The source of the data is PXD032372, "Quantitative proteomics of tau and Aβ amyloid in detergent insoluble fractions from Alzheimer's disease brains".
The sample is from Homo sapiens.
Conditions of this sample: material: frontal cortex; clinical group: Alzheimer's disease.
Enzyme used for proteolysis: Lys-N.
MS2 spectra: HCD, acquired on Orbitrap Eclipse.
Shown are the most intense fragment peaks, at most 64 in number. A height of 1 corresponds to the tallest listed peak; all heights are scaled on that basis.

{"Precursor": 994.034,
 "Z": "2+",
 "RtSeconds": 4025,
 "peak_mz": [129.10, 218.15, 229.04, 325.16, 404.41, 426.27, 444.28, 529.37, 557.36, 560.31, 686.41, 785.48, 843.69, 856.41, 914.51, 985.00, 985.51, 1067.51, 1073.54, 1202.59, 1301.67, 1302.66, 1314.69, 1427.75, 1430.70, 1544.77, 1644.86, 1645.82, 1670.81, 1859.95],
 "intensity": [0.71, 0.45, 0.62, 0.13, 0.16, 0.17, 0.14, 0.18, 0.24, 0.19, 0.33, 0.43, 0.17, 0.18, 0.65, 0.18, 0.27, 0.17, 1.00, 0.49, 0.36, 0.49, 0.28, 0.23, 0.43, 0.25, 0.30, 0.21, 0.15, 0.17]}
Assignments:
218.15 y2
560.31 y5
1073.54 y10
1202.59 y11
1301.67 y12
1430.70 y13
1644.86 y15
444.28 b4
557.36 b5
686.41 b6
785.48 b7
914.51 b8
1314.69 b12
1427.75 b13
426.27 b4-H2O
529.37 a5
985.51 precursor-NH3^2+
Best candidate: KTITLEVEPSDTIENVKA (near certain, 99%)
Monoisotopic mass: 1986.0521 Da
Cleavages seen: 9 of 17
Order not shown by the fragments: K1-I3, P9-T12, E14-V16, K17-A18